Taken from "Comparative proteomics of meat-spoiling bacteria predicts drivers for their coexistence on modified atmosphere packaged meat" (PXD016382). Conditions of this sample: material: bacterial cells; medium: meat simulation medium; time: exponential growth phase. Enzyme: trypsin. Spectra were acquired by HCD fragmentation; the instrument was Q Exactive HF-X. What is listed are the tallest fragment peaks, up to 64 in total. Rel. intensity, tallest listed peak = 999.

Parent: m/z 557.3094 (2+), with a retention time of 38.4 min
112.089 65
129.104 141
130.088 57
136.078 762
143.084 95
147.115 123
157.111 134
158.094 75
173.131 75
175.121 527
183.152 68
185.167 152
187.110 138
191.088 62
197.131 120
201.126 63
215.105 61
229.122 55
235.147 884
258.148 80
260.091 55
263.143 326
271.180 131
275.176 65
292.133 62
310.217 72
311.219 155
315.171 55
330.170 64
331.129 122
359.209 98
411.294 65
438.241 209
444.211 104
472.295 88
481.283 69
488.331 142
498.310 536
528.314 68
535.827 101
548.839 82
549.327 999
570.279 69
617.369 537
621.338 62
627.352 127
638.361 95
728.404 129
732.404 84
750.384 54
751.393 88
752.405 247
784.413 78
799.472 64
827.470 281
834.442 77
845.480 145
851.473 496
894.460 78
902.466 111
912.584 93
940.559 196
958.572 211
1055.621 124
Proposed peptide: YVVNSIYQK (prob. 99%)
Mods: none; Formula: C52H80N12O15; Precursor error: +15.8 ppm; Share of listed intensity explained: 34%; Bonds covered: 6 of 8; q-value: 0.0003; Source protein: isochorismate synthase (C122C_1202, A0A9Q3XT26); Taxon: Leuconostoc gasicomitatum; Neutral mass: 1112.604 Da; Stretches of unproven order: Y1-V2, S5-I6
Fragment annotation: 147.115: y1 | 275.176: y2 | 438.241: y3 | 638.361: y5 | 752.405: y6 | 851.473: y7 | 263.143: b2 | 129.104: y1-18 | 130.088: y1-17 | 258.148: y2-17 | 621.338: y5-17 | 834.442: y7-17 | 235.147: a2 | 315.171: int NSI | 136.078: Y immonium
Likely interfering peptide: SDGATLYMTR, 2+, precursor 557.77. Ions: 175.121: y1 | 260.091: b3 | 331.129: b4 | 570.279: y4 | 784.413: y6